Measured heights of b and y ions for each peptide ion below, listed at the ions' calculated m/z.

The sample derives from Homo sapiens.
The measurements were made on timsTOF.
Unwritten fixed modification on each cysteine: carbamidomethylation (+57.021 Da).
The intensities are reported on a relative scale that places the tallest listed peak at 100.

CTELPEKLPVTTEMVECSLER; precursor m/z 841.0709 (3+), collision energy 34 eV
262.086 / 66 <b2+>, 304.162 / 51 <y2+>, 391.128 / 45 <b3+>, 486.247 / 75 <b8++>, 504.212 / 28 <b4+>,
504.278 / 80 <y4+>, 512.234 / 72 <y8++>, 576.755 / 84 <y9++>, 584.308 / 23 <b10++>, 601.265 / 60 <b5+>,
634.831 / 53 <b11++>, 664.308 / 55 <y5+>, 677.802 / 47 <y11++>, 749.877 / 40 <b13++>, 775.863 / 62 <y13++>,
793.351 / 52 <y6+>, 815.397 / 100 <b14++>, 864.931 / 69 <b15++>, 892.419 / 55 <y7+>, 929.452 / 24 <b16++>,
971.487 / 35 <b8+>, 1009.468 / 76 <b17++>, 1009.500 / 66 <y17++>, 1023.460 / 43 <y8+>, 1052.984 / 51 <b18++>,
1066.042 / 51 <y18++>, 1109.526 / 31 <b19++>, 1130.564 / 24 <y19++>, 1152.502 / 76 <y9+>, 1167.608 / 32 <b10+>,
1174.047 / 49 <b20++>, 1253.550 / 30 <y10+>, 1354.598 / 41 <y11+>, 1369.703 / 32 <b12+>, 1498.746 / 21 <b13+>,
1550.719 / 28 <y13+>

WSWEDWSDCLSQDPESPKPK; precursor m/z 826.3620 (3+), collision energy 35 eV
244.166 / 31 <y2+>, 274.119 / 40 <b2+>, 372.261 / 35 <y3+>, 391.724 / 34 <y7++>, 460.198 / 30 <b3+>,
469.313 / 56 <y4+>, 513.267 / 33 <y9++>, 556.345 / 13 <y5+>, 556.783 / 27 <y10++>, 589.241 / 17 <b4+>,
613.325 / 40 <y11++>, 685.388 / 18 <y6+>, 693.340 / 36 <y12++>, 704.267 / 27 <b5+>, 750.854 / 25 <y13++>,
782.441 / 41 <y7+>, 794.370 / 49 <y14++>, 887.409 / 61 <y15++>, 890.347 / 16 <b6+>, 897.468 / 46 <y8+>,
944.923 / 47 <y16++>, 1009.444 / 75 <y17++>, 1025.526 / 36 <y9+>, 1092.406 / 23 <b8+>, 1102.484 / 57 <y18++>,
1112.558 / 22 <y10+>, 1146.000 / 100 <y19++>, 1165.987 / 37 <b19++>, 1225.642 / 31 <y11+>, 1252.436 / 14 <b9+>

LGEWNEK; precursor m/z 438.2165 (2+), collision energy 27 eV
276.155 / 5 <y2+>, 300.155 / 10 <b3+>, 390.198 / 17 <y3+>, 486.235 / 9 <b4+>, 576.278 / 14 <y4+>,
600.278 / 8 <b5+>, 705.320 / 22 <y5+>, 729.320 / 4 <b6+>, 762.342 / 100 <y6+>

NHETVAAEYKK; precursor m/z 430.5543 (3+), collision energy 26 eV
252.109 / 49 <b2+>, 275.208 / 45 <y2+>, 355.198 / 28 <y6++>, 381.152 / 69 <b3+>, 438.271 / 44 <y3+>,
455.256 / 24 <y8++>, 482.199 / 100 <b4+>, 567.314 / 14 <y4+>, 581.268 / 21 <b5+>, 638.351 / 55 <y5+>,
652.305 / 25 <b6+>, 709.388 / 22 <y6+>, 723.342 / 12 <b7+>, 808.456 / 32 <y7+>

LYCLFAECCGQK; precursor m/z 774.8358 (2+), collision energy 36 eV
277.155 / 93 <b2+>, 437.185 / 62 <b3+>, 492.223 / 92 <y4+>, 550.269 / 74 <b4+>, 652.254 / 100 <y5+>,
697.338 / 36 <b5+>, 768.375 / 49 <b6+>, 781.297 / 74 <y6+>, 852.334 / 87 <y7+>, 897.417 / 43 <b7+>,
999.402 / 38 <y8+>, 1112.486 / 76 <y9+>, 1217.479 / 21 <b9+>, 1272.517 / 52 <y10+>

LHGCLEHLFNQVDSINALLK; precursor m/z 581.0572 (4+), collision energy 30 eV
251.150 / 100 <b2+>, 373.281 / 49 <y3+>, 424.198 / 52 <b7++>, 444.318 / 44 <y4+>, 468.202 / 40 <b4+>,
480.740 / 38 <b8++>, 554.274 / 62 <b9++>, 558.361 / 21 <y5+>, 581.286 / 21 <b5+>, 611.295 / 40 <b10++>,
671.445 / 20 <y6+>, 675.325 / 19 <b11++>, 710.329 / 9 <b6+>, 724.859 / 27 <b12++>, 758.477 / 49 <y7+>,
873.504 / 70 <y8+>

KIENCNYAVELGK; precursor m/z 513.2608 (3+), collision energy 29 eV
204.134 / 47 <y2+>, 242.186 / 28 <b2+>, 273.168 / 33 <y5++>, 317.218 / 20 <y3+>, 371.229 / 35 <b3+>,
380.176 / 48 <b6++>, 446.261 / 78 <y4+>, 461.708 / 28 <b7++>, 485.272 / 24 <b4+>, 545.329 / 100 <y5+>,
584.277 / 17 <y10++>, 616.366 / 56 <y6+>, 645.302 / 40 <b5+>, 696.335 / 19 <b12++>, 759.345 / 41 <b6+>,
779.430 / 20 <y7+>, 893.473 / 17 <y8+>, 922.409 / 23 <b7+>, 1221.557 / 10 <b10+>

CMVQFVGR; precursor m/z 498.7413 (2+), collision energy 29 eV
292.078 / 21 <b2+>, 331.209 / 47 <y3+>, 391.147 / 22 <b3+>, 478.277 / 57 <y4+>, 606.336 / 51 <y5+>,
666.274 / 16 <b5+>, 705.404 / 100 <y6+>, 836.445 / 7 <y7+>

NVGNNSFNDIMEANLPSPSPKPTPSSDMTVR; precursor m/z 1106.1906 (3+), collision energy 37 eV
385.183 / 64 <b4+>, 497.237 / 27 <y9++>, 499.226 / 26 <b5+>, 506.276 / 52 <y4+>, 586.258 / 37 <b6+>,
842.422 / 65 <y16++>, 898.964 / 68 <y17++>, 991.504 / 73 <y19++>, 1075.480 / 24 <b10+>, 1090.520 / 26 <y10+>,
1121.546 / 100 <y21++>, 1178.088 / 40 <y22++>, 1235.601 / 71 <y23++>, 1292.623 / 89 <y24++>, 1335.563 / 41 <b12+>,
1552.227 / 57 <y29++>

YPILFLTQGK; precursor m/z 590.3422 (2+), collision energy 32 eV
332.193 / 29 <y3+>, 374.207 / 37 <b3+>, 433.241 / 30 <y4+>, 487.292 / 30 <b4+>, 546.325 / 100 <y5+>,
634.360 / 21 <b5+>, 693.393 / 46 <y6+>, 806.477 / 51 <y7+>, 919.561 / 33 <y8+>, 1016.614 / 15 <y9+>

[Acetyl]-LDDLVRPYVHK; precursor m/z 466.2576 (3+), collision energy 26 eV
271.129 / 65 <b2+>, 284.172 / 74 <y2+>, 383.240 / 68 <y3+>, 386.156 / 37 <b3+>, 400.232 / 95 <y6++>,
506.309 / 100 <y8++>, 546.303 / 58 <y4+>, 563.822 / 46 <y9++>, 621.336 / 94 <y10++>, 625.830 / 63 <b10++>,
643.356 / 55 <y5+>, 799.457 / 35 <y6+>, 898.526 / 25 <y7+>, 1113.594 / 27 <b9+>

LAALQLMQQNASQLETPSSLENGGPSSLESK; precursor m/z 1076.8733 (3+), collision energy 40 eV
234.145 / 84 <y2+>, 363.187 / 69 <y3+>, 476.271 / 69 <y4+>, 497.308 / 34 <b5+>, 552.762 / 71 <y11++>,
563.304 / 51 <y5+>, 610.392 / 84 <b6+>, 652.820 / 71 <y13++>, 741.433 / 41 <b7+>, 744.862 / 78 <y15++>,
747.388 / 36 <y7+>, 795.386 / 84 <y16++>, 804.410 / 78 <y8+>, 859.908 / 82 <y17++>, 861.431 / 44 <y9+>,
869.491 / 74 <b8+>, 916.450 / 37 <y18++>, 975.474 / 52 <y10+>, 997.550 / 41 <b9+>, 1023.995 / 67 <y20++>,
1059.513 / 41 <y21++>, 1104.517 / 100 <y11+>, 1111.593 / 37 <b10+>, 1116.535 / 48 <y22++>, 1180.564 / 52 <y23++>,
1182.630 / 49 <b11+>, 1217.601 / 67 <y12+>, 1244.594 / 50 <y24++>, 1269.662 / 22 <b12+>, 1304.633 / 58 <y13+>,
1397.721 / 22 <b13+>, 1430.685 / 30 <y27++>, 1488.718 / 63 <y15+>, 1510.805 / 27 <b14+>, 1589.765 / 25 <y16+>,
1639.847 / 20 <b15+>

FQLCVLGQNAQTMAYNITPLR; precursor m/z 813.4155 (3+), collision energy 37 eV
276.134 / 78 <b2+>, 288.203 / 25 <y2+>, 385.256 / 59 <y3+>, 389.218 / 9 <b3+>, 474.269 / 36 <y8++>,
486.303 / 85 <y4+>, 539.789 / 39 <y9++>, 549.249 / 18 <b4+>, 590.313 / 78 <y10++>, 599.388 / 58 <y5+>,
648.317 / 89 <b5+>, 654.342 / 36 <y11++>, 689.861 / 14 <y12++>, 713.430 / 100 <y6+>, 746.882 / 19 <y13++>,
761.401 / 22 <b6+>, 818.423 / 28 <b7+>, 839.422 / 11 <y15++>, 876.494 / 48 <y7+>, 895.965 / 27 <y16++>,
945.499 / 32 <y17++>, 946.482 / 15 <b8+>, 947.531 / 24 <y8+>, 1025.514 / 18 <y18++>, 1060.524 / 53 <b9+>,
1078.571 / 26 <y9+>, 1131.562 / 26 <b10+>, 1179.619 / 24 <y10+>, 1259.620 / 14 <b11+>, 1307.678 / 15 <y11+>,
1360.668 / 16 <b12+>, 1492.758 / 34 <y13+>, 1562.745 / 16 <b14+>